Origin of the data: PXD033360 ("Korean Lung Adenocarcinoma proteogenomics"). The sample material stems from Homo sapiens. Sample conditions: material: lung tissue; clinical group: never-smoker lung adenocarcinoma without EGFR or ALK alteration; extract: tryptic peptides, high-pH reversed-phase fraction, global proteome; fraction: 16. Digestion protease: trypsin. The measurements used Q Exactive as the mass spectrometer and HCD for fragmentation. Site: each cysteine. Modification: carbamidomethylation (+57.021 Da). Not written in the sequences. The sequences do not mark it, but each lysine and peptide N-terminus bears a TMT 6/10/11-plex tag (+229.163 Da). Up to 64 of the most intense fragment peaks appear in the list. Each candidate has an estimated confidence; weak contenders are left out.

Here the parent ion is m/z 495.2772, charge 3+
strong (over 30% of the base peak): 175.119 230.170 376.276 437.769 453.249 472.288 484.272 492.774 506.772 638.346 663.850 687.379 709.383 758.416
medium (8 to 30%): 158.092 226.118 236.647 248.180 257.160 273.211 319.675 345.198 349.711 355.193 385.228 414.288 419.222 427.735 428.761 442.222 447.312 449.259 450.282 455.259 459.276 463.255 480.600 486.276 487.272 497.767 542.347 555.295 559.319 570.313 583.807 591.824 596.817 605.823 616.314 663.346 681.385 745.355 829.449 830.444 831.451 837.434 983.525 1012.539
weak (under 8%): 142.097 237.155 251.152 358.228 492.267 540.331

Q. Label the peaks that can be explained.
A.
m/z 506.772: b9 2+
m/z 175.119: y1
m/z 230.170: whole tag
m/z 638.346: b4-NH3
m/z 687.379: y7
m/z 484.272: b2-NH3
m/z 758.416: y8
m/z 472.288: y4
m/z 709.383: b5-NH3
m/z 596.817: b11-H2O 2+
m/z 559.319: y5
m/z 497.767: b9-H2O 2+
m/z 983.525: y11
m/z 463.255: b8 2+
m/z 345.198: b1
m/z 605.823: b11 2+
m/z 158.092: y1-NH3
m/z 570.313: y12 2+
m/z 455.259: y4-NH3
m/z 355.193: b5-NH3 2+
m/z 236.647: y4 2+
m/z 319.675: b4-NH3 2+
m/z 419.222: b7-NH3 2+
m/z 829.449: y9
m/z 257.160: y2-NH3
m/z 555.295: b10 2+
m/z 837.434: b7-NH3
m/z 427.735: b7 2+
m/z 226.118: int. PGA
m/z 1012.539: b9
m/z 492.267: y11 2+
m/z 251.152: b2 2+

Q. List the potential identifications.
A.
- DRPGAAGASPTVR | almost certain, 99%

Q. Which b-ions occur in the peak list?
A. b1, b2, b7, b8, b9, b10 and b11.